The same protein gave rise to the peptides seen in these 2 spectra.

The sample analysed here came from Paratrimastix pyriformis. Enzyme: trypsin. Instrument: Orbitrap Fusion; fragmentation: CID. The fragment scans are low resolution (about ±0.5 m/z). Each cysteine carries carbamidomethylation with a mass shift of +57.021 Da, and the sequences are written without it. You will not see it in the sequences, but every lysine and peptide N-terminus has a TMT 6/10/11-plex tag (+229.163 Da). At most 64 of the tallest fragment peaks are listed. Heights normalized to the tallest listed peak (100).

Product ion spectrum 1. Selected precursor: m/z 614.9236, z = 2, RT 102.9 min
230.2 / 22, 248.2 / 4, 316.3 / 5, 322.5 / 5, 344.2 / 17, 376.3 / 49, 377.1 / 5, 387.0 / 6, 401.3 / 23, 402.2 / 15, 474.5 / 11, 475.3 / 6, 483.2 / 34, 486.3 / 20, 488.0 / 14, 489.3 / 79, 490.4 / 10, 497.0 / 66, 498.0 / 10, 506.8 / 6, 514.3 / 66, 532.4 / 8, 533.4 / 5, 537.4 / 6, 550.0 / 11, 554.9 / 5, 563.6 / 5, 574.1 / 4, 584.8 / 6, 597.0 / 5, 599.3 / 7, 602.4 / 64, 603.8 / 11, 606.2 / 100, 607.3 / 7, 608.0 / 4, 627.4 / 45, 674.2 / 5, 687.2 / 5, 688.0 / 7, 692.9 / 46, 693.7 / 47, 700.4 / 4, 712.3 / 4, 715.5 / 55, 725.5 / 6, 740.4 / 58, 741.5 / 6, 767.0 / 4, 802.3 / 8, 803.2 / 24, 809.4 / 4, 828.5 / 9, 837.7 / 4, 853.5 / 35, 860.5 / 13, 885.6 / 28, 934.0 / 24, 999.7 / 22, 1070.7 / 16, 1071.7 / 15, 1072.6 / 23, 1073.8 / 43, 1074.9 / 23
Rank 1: NGLLIIK 0.99
Assignments: 316.3 [a1]; 344.2 [b1]; 376.3 [y1]; 401.3 [b2]; 486.3 [a3]; 489.3 [y2]; 490.4 [y2 M+1]; 514.3 [b3]; 602.4 [y3]; 606.2 [precursor-H2O++]; 627.4 [b4]; 715.5 [y4]; 740.4 [b5]; 741.5 [b5 M+1]; 828.5 [y5]; 853.5 [b6]; 885.6 [y6]

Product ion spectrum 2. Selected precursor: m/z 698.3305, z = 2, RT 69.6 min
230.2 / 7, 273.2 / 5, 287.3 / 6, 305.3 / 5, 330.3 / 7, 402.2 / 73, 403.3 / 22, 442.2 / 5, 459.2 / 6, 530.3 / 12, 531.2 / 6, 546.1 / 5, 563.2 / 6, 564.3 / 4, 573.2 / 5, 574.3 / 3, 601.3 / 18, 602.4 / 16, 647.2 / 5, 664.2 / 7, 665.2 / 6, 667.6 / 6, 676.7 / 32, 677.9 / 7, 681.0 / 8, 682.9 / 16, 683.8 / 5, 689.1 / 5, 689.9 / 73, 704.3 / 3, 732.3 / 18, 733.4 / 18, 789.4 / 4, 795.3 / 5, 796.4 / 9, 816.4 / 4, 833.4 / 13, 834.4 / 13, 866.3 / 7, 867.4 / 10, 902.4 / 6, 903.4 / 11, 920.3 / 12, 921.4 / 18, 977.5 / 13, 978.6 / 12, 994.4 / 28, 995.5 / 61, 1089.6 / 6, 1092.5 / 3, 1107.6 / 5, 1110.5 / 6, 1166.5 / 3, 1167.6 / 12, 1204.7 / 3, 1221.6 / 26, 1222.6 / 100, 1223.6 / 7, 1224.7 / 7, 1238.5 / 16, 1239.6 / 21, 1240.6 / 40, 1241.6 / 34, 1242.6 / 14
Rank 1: GDQAMTSWDR 0.99
Assignments: 273.2 [y2-NH3]; 287.3 [b1]; 402.2 [b2]; 403.3 [b2 M+1]; 459.2 [y3-NH3]; 530.3 [b3]; 563.2 [y4]; 573.2 [a4]; 601.3 [b4]; 647.2 [y5-NH3]; 664.2 [y5]; 704.3 [a5]; 732.3 [b5]; 795.3 [y6]; 816.4 [b6-NH3]; 833.4 [b6]; 866.3 [y7]; 902.4 [b7-H2O]; 903.4 [b7-NH3]; 920.3 [b7]; 977.5 [y8-NH3]; 994.4 [y8]; 1089.6 [b8-NH3]; 1092.5 [y9-NH3]; 1221.6 [b9]

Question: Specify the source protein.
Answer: Coenzyme A disulfide reductase (PAPYR_10563, A0ABQ8U5N0).

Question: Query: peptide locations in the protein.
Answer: NGLLIIK (61-67), GDQAMTSWDR (513-522).

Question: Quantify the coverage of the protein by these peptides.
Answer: 17 out of 647 residues (3%).